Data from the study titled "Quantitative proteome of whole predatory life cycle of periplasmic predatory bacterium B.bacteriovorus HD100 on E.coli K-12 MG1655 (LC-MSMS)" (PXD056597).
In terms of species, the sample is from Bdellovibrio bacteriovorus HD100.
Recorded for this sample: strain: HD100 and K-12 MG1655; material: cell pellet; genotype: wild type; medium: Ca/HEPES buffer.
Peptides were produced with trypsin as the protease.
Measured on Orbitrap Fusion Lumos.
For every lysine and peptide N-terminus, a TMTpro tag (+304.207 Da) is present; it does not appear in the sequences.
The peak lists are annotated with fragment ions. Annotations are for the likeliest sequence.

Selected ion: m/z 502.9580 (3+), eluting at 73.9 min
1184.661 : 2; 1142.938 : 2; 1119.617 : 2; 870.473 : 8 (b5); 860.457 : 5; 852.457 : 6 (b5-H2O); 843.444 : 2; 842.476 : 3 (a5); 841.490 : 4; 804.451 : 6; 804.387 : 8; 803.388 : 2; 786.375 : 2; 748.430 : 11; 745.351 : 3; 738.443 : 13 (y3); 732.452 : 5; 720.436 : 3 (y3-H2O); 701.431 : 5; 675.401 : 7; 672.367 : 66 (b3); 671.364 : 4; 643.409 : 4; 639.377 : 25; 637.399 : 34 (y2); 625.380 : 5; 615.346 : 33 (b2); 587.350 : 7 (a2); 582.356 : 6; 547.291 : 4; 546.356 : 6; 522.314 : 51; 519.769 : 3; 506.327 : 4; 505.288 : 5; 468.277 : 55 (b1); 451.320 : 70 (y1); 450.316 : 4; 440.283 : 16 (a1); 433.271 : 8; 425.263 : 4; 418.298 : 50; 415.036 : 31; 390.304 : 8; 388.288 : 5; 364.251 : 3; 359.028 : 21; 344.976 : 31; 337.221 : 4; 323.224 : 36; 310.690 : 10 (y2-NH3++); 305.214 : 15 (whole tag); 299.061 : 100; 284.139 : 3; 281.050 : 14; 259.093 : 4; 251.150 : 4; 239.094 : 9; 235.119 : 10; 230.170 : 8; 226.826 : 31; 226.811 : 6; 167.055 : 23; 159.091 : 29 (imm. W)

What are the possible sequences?
YFGPTWK
Chance of being right: 98%